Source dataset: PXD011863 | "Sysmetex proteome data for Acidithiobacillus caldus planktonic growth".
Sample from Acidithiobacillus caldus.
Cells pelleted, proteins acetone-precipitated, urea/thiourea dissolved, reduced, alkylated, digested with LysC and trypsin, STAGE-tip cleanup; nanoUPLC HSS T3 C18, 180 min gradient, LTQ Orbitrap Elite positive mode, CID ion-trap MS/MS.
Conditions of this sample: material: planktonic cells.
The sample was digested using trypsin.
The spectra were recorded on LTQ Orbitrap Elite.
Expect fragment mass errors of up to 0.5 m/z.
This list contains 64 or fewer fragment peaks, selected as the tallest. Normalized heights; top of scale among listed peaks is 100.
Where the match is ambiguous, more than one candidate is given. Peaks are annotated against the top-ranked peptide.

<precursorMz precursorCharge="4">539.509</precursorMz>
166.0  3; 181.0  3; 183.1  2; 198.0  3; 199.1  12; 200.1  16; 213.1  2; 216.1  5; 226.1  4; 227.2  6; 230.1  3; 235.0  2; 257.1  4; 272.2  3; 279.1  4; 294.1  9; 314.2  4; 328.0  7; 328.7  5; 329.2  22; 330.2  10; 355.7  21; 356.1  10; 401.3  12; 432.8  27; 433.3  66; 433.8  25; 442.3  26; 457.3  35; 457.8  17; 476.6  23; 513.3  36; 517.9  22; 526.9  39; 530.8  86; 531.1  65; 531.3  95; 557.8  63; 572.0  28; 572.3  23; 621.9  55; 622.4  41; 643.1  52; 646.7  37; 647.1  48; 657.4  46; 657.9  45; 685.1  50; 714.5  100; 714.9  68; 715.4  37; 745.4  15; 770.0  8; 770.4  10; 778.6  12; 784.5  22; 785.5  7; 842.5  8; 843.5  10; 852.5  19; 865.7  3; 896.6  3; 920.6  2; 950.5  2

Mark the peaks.
m/z 714.5: y12^2
m/z 557.8: y9^2
m/z 621.9: y10^2
m/z 657.4: y11^2
m/z 513.3: b5
m/z 457.3: b9^2
m/z 572.0: y15^3
m/z 442.3: b4
m/z 476.6: y12^3
m/z 329.2: b3
m/z 200.1: b2
m/z 778.6: y13^2
m/z 183.1: b2-NH3
m/z 950.5: y8-NH3

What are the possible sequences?
AQEIASQNAQFMMNHAHVK, 0.99

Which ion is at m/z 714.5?
At m/z 714.5 the ion is y12^2, which denotes the last 12 residues (NAQFMMNHAHVK), charge 2+.

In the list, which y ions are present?
y9, y10, y11, y12, y13 and y15.

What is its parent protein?
Peptidoglycan-associated lipoprotein (pal, A0A1E7YUL5), residues 97 to 115.